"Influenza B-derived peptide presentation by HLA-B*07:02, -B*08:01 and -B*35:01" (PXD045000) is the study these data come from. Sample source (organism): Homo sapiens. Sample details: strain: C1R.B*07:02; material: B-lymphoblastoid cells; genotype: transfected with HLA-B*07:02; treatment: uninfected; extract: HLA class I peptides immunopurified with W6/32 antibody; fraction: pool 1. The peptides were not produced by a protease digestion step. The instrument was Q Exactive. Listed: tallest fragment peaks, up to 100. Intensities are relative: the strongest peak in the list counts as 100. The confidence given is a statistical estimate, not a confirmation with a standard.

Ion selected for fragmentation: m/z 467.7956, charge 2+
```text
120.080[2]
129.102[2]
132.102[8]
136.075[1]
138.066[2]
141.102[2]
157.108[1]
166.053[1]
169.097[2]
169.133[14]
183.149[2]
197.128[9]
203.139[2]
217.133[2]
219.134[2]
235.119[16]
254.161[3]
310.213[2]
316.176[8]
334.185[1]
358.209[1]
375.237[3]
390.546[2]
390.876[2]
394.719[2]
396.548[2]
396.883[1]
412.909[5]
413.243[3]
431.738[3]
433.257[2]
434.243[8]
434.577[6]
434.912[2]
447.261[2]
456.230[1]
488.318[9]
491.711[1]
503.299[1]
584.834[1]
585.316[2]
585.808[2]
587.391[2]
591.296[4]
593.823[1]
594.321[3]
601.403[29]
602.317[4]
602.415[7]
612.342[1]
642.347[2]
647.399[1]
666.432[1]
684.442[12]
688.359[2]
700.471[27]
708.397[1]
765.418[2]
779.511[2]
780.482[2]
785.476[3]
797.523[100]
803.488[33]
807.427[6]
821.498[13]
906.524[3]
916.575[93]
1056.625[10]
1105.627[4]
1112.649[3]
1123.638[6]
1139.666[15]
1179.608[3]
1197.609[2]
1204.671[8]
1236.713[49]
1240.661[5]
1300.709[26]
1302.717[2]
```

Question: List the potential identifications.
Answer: HPVLLSRL
Confidence in the match: confident, 99%

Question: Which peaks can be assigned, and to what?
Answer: y1 = 132.102, y3 = 375.237, y4 = 488.318, y5 = 601.403, y6 = 700.471, y7 = 797.523, b2 = 235.119, b3 = 334.185, b7 = 803.488, y3-NH3 = 358.209, y7-H2O = 779.511, b3-H2O = 316.176, b7-H2O = 785.476, int. PVL = 310.213, int. PVLLSR = 666.432

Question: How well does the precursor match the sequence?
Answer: That is an error of +0.7 ppm, since the calculated m/z is 467.7953.

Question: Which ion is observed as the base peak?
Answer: m/z 797.523 is due to y7, that is, the last 7 residues (PVLLSRL), charge 1+.

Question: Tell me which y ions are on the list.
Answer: y1, y3, y4, y5, y6 and y7.